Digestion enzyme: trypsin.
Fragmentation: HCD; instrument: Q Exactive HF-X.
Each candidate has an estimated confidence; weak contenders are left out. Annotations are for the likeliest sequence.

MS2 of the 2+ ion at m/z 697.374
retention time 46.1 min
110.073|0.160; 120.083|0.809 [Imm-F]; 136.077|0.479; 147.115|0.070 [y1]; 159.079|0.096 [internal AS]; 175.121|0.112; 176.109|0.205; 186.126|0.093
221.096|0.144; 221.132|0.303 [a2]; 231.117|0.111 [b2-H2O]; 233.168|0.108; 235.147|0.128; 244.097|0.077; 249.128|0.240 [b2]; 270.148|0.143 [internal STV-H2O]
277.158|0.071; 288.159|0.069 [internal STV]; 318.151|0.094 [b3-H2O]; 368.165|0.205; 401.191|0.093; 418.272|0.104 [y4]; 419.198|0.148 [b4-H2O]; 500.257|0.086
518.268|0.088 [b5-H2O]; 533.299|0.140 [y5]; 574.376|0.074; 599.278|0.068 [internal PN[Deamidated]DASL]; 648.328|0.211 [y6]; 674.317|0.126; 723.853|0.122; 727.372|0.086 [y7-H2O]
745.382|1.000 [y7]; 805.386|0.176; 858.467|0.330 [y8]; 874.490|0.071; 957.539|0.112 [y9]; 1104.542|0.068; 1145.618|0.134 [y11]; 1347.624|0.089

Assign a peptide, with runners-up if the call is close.
FTSTVLPN[Deamidated]DASLK
Estimated probability: 99%

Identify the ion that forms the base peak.
m/z 745.382 is y7: the last 7 residues (PNDASLK), charge 1+.